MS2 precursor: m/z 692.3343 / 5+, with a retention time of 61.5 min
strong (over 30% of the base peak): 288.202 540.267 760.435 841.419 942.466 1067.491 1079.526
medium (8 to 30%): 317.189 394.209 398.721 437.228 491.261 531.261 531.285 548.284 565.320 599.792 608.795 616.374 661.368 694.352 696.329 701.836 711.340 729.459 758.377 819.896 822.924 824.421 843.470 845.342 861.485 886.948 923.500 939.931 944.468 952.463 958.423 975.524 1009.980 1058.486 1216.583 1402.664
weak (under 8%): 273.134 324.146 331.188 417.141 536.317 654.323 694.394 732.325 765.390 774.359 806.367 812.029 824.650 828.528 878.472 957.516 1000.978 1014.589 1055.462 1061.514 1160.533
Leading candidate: YPIEHGIVNNWDDMEKIWHHTFYNELR at M+1
Match confidence: fairly confident, 95%
Mods: none | Formula: C159H222N42O44S | Monoisotopic mass: 3455.6146 Da | Matched intensity: 60% | Backbone bonds with an ion: 14 of 26 | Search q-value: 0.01 | Observed mass: 3456.635 Da (M+1 peak)
Fragment annotation: 288.20 = y2, 531.29 = y4, 694.35 = y5, 841.42 = y6, 942.47 = y7, 1079.53 = y8, 540.27 = y8 2+, 1216.58 = y9, 608.80 = y9 2+, 1402.66 = y10, 701.84 = y10 2+, 758.38 = y11 2+, 886.95 = y13 2+, 952.46 = y14 2+, 1009.98 = y15 2+, 1067.49 = y16 2+, 1160.53 = y17 2+, 1061.51 = y8-H2O, 531.26 = y8-H2O 2+, 599.79 = y9-H2O 2+, 1000.98 = y15-H2O 2+, 1058.49 = y16-H2O 2+, 324.15 = internal-WH, 417.14 = internal-WDD, 437.23 = internal-IWH, 565.32 = internal-KIWH

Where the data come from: The specimen is from Arabidopsis thaliana. The digestion used trypsin. What were the spectra measured on? maXis.